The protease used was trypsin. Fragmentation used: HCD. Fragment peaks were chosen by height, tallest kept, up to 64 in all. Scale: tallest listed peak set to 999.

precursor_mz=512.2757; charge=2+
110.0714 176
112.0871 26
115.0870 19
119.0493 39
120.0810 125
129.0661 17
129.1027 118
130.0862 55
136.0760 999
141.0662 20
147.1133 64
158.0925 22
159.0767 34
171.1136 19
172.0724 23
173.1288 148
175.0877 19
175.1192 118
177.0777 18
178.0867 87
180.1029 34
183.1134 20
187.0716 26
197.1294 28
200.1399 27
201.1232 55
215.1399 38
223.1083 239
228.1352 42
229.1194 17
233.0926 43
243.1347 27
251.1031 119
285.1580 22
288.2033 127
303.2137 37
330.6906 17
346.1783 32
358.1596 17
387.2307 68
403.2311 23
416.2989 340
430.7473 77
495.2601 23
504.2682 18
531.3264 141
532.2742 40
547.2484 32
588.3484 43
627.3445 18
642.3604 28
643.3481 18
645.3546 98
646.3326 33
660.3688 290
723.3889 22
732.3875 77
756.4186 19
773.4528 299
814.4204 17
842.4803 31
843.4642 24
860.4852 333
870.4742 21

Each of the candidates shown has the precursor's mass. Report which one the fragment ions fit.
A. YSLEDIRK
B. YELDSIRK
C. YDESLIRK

A, YSLEDIRK. Per candidate, the matched b and y ions number 11 for A, 5 for B and 5 for C.

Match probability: 99%
Fragment ions:
- 112.0871: imm R-17
- 129.1027: y1-18
- 130.0862: y1-17
- 136.0760: imm Y
- 147.1133: y1
- 173.1288: int(SL-28)
- 183.1134: int(SL-18)
- 201.1232: int(SL)
- 215.1399: int(LE-28)
- 223.1083: a2
- 229.1194: int(DI)
- 233.0926: b2-18
- 243.1347: int(LE)
- 251.1031: b2
- 303.2137: y2
- 330.6906: y5^2
- 346.1783: b3-18
- 358.1596: int(LED)
- 387.2307: y6^2
- 416.2989: y3
- 430.7473: y7^2
- 531.3264: y4
- 642.3604: y5-18
- 643.3481: y5-17
- 660.3688: y5
- 773.4528: y6
- 842.4803: y7-18
- 843.4642: y7-17
- 860.4852: y7